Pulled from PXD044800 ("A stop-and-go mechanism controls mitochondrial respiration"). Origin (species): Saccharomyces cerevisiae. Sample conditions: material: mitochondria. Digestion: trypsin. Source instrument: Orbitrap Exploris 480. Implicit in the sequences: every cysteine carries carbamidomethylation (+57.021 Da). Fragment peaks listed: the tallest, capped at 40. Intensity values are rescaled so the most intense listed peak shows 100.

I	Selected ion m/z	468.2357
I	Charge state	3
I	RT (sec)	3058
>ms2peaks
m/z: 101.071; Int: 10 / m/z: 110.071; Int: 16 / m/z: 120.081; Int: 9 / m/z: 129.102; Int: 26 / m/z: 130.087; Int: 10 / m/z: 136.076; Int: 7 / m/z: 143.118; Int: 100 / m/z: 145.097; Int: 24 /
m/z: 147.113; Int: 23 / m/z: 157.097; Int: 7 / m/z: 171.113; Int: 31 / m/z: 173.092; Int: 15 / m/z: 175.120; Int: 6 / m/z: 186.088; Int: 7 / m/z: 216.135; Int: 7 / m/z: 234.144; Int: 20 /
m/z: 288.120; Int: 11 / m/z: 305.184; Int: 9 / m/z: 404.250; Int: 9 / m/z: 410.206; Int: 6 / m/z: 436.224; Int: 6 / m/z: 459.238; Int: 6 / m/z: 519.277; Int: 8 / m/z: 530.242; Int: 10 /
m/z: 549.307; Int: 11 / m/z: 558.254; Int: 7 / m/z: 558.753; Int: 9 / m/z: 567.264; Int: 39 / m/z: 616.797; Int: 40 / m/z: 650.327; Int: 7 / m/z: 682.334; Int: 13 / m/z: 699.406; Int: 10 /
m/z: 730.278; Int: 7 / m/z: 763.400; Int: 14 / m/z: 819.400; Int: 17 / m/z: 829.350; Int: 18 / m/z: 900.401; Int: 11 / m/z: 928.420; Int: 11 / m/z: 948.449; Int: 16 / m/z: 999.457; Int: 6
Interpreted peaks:
ion	m/z
Imm-Q	101.071
Imm-H	110.071
y1-H2O	129.102
y1-NH3	130.087
Imm-Y	136.076
a2	143.118
y1	147.113
int VG	157.097
b2	171.113
int GQ	186.088
y2-H2O	216.135
y2	234.144
y3	305.184
y4	404.250
y7(2+)	410.206
y5	519.277
y9-NH3(2+)	530.242
y10-H2O(2+)	558.254
y10-NH3(2+)	558.753
y10(2+)	567.264
y11(2+)	616.797
y6	682.334
y7	819.400
y8	948.449
b9	999.457
Peptide matches:
1) AVVGQEHYDVASK | near certain, 99%
Theoretical neutral mass: 1401.6888 Da; Mass error: -2.5 ppm; Intensity explained: 73%; Bond coverage: 10 of 12; Protein: ATP synthase subunit beta, mitochondrial (ATP2, P00830); Residues: 394-406; Precursor neutral mass: 1401.685 Da; Specificity: one end was not made by the enzyme; Stretches of unproven order: A1-V2, G4-Q5